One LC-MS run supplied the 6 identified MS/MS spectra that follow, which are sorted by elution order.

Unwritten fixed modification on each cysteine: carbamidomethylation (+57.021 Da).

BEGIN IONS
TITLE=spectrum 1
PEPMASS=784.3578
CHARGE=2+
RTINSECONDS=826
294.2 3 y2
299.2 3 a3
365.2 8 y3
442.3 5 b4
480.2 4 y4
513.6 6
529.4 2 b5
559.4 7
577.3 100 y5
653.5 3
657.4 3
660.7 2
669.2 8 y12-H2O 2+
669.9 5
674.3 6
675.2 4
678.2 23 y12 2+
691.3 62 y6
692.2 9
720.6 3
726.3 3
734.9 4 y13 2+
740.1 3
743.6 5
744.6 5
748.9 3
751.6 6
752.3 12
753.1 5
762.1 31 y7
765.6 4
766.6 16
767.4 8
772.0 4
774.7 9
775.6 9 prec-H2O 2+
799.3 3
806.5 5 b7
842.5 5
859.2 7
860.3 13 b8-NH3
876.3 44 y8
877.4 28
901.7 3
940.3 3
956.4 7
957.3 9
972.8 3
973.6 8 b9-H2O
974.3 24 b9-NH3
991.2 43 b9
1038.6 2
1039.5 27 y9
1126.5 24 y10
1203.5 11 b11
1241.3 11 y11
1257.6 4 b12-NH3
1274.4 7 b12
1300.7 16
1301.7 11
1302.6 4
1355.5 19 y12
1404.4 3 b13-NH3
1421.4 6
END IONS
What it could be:
1. VINDSYNANPDAM[Oxidation]K	very high, 99%
Neutral mass: 1566.701 Da

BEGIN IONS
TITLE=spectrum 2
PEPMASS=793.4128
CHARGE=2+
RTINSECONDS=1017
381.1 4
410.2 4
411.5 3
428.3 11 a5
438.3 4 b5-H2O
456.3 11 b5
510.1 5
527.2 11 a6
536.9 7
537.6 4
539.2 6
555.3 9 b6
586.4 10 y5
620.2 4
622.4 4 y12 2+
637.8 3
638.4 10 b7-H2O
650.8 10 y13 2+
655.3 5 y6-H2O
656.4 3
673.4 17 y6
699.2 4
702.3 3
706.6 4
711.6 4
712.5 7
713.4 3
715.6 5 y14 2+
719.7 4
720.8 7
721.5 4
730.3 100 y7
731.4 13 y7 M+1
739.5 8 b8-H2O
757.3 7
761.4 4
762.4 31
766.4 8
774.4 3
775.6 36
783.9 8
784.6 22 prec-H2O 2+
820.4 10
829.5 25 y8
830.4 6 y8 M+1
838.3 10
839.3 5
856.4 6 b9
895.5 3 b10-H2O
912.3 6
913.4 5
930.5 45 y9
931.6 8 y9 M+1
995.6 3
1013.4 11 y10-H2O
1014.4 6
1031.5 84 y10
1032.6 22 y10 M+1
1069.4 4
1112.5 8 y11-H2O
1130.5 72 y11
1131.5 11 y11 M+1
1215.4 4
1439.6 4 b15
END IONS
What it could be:
1. VGEGIVTTVGSSQSHK	very high, 99%
Neutral mass: 1584.811 Da

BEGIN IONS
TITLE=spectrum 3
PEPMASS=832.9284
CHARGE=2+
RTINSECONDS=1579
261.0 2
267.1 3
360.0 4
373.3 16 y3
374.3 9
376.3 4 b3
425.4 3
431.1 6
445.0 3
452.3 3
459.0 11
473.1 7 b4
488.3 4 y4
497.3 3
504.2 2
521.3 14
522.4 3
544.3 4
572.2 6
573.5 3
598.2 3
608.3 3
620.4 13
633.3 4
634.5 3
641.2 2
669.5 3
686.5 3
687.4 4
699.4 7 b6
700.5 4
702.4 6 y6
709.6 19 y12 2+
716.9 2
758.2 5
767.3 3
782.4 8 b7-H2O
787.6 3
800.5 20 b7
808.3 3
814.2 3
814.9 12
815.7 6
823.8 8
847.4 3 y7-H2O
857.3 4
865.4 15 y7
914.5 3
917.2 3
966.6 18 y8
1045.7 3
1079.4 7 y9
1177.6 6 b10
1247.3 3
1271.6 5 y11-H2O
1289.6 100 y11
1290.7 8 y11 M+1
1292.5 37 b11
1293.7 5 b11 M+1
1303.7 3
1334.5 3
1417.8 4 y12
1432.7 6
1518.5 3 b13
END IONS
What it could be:
1. SCKPLLTYTIDPEK	very high, 99%
Neutral mass: 1663.842 Da

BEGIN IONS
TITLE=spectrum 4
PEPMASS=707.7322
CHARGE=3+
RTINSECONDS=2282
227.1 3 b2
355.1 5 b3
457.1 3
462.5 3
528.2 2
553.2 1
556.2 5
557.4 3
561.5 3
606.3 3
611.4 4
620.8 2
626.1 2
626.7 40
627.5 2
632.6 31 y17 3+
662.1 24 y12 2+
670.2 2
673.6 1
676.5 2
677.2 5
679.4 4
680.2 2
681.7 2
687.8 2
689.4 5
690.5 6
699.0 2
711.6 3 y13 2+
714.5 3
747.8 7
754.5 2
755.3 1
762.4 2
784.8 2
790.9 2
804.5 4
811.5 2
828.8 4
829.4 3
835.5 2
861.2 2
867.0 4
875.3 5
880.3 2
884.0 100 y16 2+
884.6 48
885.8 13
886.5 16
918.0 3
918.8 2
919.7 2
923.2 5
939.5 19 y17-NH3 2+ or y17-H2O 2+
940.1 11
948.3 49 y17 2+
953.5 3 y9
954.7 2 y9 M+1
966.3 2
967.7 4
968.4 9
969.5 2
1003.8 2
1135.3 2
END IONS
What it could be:
1. LIQPTFVTMHPVEISPLAK	very high, 99%
Neutral mass: 2120.175 Da

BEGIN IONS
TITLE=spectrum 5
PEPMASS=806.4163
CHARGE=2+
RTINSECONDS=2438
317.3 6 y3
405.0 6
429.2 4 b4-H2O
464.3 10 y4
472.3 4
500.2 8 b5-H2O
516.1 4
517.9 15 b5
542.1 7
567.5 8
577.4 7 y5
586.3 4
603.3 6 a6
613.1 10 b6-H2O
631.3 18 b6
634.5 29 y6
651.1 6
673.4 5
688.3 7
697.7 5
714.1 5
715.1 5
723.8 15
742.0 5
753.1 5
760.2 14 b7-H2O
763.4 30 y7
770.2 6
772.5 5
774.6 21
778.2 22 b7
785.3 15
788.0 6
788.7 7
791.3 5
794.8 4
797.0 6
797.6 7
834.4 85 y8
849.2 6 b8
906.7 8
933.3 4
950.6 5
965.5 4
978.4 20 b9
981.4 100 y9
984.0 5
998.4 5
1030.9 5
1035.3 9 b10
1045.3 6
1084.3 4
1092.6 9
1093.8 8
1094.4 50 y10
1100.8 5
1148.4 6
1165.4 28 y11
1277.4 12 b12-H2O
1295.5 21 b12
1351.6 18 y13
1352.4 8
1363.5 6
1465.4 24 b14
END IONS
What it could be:
1. LM[Oxidation]DAALFAEGLM[Oxidation]GLK	high, 90%
Neutral mass: 1610.818 Da

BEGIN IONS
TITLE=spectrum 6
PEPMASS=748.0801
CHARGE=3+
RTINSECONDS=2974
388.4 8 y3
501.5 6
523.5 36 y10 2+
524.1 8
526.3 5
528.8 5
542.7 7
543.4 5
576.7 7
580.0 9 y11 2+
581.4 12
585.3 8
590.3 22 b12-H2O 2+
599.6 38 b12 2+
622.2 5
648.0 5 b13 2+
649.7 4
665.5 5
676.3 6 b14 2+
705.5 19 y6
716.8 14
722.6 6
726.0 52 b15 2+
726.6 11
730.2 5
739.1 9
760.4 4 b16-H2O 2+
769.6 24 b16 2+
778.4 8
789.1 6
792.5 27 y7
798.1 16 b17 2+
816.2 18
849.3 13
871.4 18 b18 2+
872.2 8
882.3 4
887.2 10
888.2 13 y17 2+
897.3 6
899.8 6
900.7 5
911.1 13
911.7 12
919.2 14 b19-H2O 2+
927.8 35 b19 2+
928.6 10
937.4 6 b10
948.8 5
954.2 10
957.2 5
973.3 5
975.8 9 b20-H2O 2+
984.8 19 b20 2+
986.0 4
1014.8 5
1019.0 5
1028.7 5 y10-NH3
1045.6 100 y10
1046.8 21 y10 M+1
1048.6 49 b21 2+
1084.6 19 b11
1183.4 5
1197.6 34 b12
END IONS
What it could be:
1. AHASTVGIAEFLPGVSGFLIQK	very high, 99%
Neutral mass: 2241.218 Da

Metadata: Species in the dataset: Acetobacterium wieringae and Anaerotignum neopropionicum DSM 3847. The study asks how a synthetic co-culture of the carboxydotrophic acetogen Acetobacterium wieringae strain JM and the propionigenic Anaerotignum neopropionicum converts carbon monoxide into propionate. Co-cultures grown on CO with acetate were sampled for proteomics at the acetogenic phase (day 4) and at later propionigenic phases (days 11 and 15); gel lanes were cut into slices and measured separately. Cell pellets lysed in SDS buffer with sonication; 60 µg protein run shortly on SDS-PAGE, lane cut into four slices, reduced, alkylated, in-gel trypsin digested, C18 cleanup; nanoLC C18 reversed phase, LTQ-Orbitrap XL positive mode, data-dependent CID MS/MS, label-free quantitation. The sample: strain: Acetobacterium wieringae strain JM + Anaerotignum neopropionicum DSM 3847; material: cell pellet; treatment: carbon monoxide with 20 mM acetate; medium: basal medium with 1 mM formate, 0.1 g/L yeast extract, 20 mM acetate, CO/N2/CO2 (50:30:20) headspace; time: day 4; extract: SDS lysate, in-gel trypsin digest; fraction: gel slice 2. Protein digestion was performed with trypsin. The spectra were recorded with CID fragmentation. Expect fragment mass errors of up to 0.5 m/z.